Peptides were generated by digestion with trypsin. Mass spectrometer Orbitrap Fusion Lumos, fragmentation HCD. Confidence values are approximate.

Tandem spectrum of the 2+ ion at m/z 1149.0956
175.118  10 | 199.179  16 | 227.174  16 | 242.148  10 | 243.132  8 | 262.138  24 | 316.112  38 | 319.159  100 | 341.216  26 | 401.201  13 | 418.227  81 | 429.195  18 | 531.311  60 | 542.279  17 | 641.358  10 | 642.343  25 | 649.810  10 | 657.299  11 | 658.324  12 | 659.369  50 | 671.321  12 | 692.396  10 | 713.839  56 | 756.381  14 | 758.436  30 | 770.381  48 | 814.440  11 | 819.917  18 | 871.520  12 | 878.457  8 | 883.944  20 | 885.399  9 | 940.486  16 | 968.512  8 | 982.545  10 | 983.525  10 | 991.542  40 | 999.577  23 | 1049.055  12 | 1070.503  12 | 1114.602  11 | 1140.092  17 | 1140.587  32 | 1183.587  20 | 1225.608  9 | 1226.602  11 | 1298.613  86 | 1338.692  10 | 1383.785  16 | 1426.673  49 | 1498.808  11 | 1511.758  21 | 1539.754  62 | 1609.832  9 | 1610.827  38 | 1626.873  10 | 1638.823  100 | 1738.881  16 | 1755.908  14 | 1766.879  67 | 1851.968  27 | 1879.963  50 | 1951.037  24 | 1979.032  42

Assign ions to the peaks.
* 262.138 = y2 +DK
* 319.159 = y3 +G
* 418.227 = y4 +V
* 531.311 = y5 +L
* 659.369 = y6 +Q
* 758.436 = y7 +V
* 871.520 = y8 +L
* 999.577 = y9 +Q
* 1114.602 = y10 +D
* 1383.785 = y12 +RI
* 692.396 = y12^2+
* 1498.808 = y13 +D
* 1626.873 = y14 +Q
* 1755.908 = y15 +E
* 878.457 = y15^2+
* 991.542 = y17^2+ +LL
* 1049.055 = y18^2+ +D
* 316.112 = b3 +AED
* 429.195 = b4 +L
* 542.279 = b5 +L
* 671.321 = b6 +E
* 1070.503 = b9 +QDR
* 1183.587 = b10 +I
* 1298.613 = b11 +D
* 649.810 = b11^2+
* 1426.673 = b12 +Q
* 713.839 = b12^2+
* 1539.754 = b13 +L
* 770.381 = b13^2+
* 1638.823 = b14 +V
* 819.917 = b14^2+
* 1766.879 = b15 +Q
* 883.944 = b15^2+
* 1879.963 = b16 +L
* 940.486 = b16^2+
* 1979.032 = b17 +V
* 401.201 = y4-17
* 641.358 = y6-18
* 642.343 = y6-17
* 982.545 = y9-17
* 1609.832 = y14-17
* 1738.881 = y15-17
* 1851.968 = y16-17
* 1511.758 = a13
* 1610.827 = a14
* 1951.037 = a17
* 1140.092 = p-18^2+
* 1140.587 = p-17^2+
* 199.179 = internal LL-28
* 227.174 = internal LL
* 242.148 = internal QL
* 243.132 = internal LE
* 341.216 = internal QLV

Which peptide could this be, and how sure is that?
* AEDLLEQDRIDQLVQLVGDK, very strong, 99%